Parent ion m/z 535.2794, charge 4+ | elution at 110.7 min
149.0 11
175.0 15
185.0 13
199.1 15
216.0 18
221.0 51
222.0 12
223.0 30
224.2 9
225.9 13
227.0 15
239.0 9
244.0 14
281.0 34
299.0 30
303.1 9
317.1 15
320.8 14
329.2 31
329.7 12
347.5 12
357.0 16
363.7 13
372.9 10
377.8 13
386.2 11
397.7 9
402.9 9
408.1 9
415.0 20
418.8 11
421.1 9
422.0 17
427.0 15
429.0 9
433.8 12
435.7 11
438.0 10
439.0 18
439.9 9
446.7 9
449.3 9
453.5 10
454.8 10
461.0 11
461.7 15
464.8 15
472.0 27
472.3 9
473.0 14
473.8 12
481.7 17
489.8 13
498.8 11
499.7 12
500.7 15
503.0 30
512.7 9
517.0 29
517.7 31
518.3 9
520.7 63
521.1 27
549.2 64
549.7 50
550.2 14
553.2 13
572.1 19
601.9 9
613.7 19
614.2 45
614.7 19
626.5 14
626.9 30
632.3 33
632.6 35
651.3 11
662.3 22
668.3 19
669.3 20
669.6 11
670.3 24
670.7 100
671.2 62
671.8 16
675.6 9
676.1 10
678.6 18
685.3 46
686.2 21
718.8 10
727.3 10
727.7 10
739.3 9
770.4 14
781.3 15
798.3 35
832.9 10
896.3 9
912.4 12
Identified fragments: 175.0 (y1), 317.1 (y3), 520.7 (y9++), 549.2 (y10++), 614.2 (y11++), 670.7 (y12++), 632.6 (y17+++), 244.0 (b2), 572.1 (b5), 685.3 (b6), 798.3 (b7), 912.4 (b8), 686.2 (b6 isotope)
Assignment: NEGRDILNEGPEILRDAAR [99%]
Modified residues: none | Mass error: +0.4 ppm | Matched intensity: 25% | Backbone bonds with an ion: 9 of 18 | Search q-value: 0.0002 | Observed mass: 2137.088 Da | Order not fixed by the main ion series: N1-E2, G3-D5, P11-D16

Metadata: Sample source (organism): Cupriavidus necator H16. Recorded for this sample: strain: H16 (ATCC 17699); material: cell pellet; medium: defined minimal medium DSM 55 modified. Proteolytic enzyme: trypsin. The peptides were measured on Orbitrap Fusion Lumos. Fragments were measured at unit resolution, so match them within 0.5 m/z.